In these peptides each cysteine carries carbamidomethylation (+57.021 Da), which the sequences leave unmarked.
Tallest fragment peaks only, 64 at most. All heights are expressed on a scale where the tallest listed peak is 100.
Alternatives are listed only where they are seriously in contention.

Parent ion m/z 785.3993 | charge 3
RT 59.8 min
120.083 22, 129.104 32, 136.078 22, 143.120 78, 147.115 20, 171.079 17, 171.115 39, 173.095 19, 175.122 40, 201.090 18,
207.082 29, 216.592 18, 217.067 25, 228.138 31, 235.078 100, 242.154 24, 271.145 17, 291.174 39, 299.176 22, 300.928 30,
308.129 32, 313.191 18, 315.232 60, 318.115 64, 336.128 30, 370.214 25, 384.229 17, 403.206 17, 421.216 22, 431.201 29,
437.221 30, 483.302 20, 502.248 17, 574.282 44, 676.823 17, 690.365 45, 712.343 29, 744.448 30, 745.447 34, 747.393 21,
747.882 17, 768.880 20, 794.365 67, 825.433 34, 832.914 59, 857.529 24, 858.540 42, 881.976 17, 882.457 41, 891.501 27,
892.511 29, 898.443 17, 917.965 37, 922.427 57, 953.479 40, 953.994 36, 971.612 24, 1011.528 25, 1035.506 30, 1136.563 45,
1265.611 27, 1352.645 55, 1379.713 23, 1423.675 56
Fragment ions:
y1: 175.12
y3: 437.22
y4: 574.28
y6: 794.37
y7: 922.43
y8: 1035.51
y9: 1136.56
y10: 1265.61
y11: 1352.65
y11++: 676.82
y12: 1423.68
y12++: 712.34
y13++: 768.88
y15++: 832.91
y16++: 882.46
y17++: 917.97
y18++: 953.48
b2: 235.08
b3: 336.13
b7: 690.37
b8: 747.39
b2-CH4SO: 171.08
b2-H2O: 217.07
b3-H2O: 318.12
b4-H2O: 431.20
b5-H2O: 502.25
a2: 207.08
a3: 308.13
internal-AV-CO: 143.12
internal-AV: 171.12
internal-AVG: 228.14
internal-IQ: 242.15
internal-IQG: 299.18
internal-GAIA: 313.19
F immonium: 120.08
Y immonium: 136.08
Best hit: M[+15.9949]STLAAVGAIASETIQGYHFDR 99%
Modifications: oxidation on M1
Formula: C102H160N28O34S
Share of listed intensity explained: 65%
Cleavages seen: 18 of 21
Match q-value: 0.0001

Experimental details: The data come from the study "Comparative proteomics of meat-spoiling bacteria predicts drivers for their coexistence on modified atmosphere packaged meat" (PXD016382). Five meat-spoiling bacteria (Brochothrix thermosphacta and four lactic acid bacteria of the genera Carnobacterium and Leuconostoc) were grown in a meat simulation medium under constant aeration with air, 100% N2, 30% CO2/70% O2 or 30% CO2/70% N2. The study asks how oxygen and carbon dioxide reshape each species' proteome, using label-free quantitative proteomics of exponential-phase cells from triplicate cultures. Sample conditions: material: bacterial cells; medium: meat simulation medium; time: exponential growth phase. The digest was prepared with trypsin. Instrument and fragmentation method: Q Exactive HF-X, HCD.